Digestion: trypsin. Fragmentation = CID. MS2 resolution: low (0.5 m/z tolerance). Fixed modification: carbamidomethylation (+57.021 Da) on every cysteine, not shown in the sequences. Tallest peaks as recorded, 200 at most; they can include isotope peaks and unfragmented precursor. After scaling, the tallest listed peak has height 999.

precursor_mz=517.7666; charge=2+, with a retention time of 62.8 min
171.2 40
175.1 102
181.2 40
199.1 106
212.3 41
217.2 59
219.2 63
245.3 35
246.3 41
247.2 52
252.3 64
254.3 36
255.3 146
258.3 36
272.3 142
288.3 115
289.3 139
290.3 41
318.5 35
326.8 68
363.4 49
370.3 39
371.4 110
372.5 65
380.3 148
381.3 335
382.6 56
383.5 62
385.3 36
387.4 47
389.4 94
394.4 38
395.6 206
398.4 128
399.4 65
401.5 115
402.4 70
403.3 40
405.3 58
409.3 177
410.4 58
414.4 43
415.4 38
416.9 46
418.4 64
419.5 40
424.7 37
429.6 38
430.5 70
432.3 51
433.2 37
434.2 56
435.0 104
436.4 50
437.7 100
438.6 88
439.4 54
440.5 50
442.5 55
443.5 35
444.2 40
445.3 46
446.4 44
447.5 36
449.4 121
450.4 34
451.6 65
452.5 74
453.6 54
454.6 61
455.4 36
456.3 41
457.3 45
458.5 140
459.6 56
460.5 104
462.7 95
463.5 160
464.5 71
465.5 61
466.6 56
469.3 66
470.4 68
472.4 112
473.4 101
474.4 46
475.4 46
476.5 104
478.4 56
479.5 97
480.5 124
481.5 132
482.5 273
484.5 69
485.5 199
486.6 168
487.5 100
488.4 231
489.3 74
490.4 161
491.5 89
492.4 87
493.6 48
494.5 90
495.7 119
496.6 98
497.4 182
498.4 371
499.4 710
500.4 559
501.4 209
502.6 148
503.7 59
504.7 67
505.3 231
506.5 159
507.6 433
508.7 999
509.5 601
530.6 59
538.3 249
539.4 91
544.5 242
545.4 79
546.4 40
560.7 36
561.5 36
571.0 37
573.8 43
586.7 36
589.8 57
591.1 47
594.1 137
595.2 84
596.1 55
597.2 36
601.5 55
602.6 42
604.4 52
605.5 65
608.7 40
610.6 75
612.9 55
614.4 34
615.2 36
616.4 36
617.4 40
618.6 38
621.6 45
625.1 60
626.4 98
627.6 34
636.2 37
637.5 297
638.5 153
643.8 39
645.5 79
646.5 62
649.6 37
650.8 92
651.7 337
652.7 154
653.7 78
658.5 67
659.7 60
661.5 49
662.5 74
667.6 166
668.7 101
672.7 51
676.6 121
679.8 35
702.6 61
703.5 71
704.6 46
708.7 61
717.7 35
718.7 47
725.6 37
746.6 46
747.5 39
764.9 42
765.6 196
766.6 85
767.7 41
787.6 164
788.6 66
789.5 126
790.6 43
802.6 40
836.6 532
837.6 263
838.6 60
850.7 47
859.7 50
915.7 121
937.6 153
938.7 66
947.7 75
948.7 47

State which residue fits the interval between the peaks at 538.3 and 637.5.
The residue matching the gap of 99.2 is valine (V), residue mass 99.1.

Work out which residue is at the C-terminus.
Arginine [R].

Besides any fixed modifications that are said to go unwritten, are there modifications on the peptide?
No reportable modification.

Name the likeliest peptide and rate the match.
PTAQVESFR
Probability: 99%

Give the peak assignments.
175.1 (y1 +R), 409.3 (y3 +SF), 538.3 (y4 +E), 637.5 (y5 +V), 765.6 (y6 +Q), 836.6 (y7 +A), 937.6 (y8 +T), 199.1 (b2 +PT), 398.4 (b4 +AQ), 497.4 (b5 +V), 626.4 (b6 +E), 181.2 (b2-H2O), 252.3 (b3-H2O), 380.3 (b4-H2O), 381.3 (b4-NH3), 171.2 (a2), 508.7 (precursor-H2O++), 410.4 (y3 M+1), 539.4 (y4 M+1), 627.6 (b6 M+1), 638.5 (y5 M+1), 766.6 (y6 M+1), 837.6 (y7 M+1), 938.7 (y8 M+1)

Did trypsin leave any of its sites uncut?
Zero missed sites.

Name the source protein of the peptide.
Tenascin (TNC, P24821), residues 1733 to 1741.

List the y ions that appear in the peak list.
y1, y3, y4, y5, y6, y7 and y8.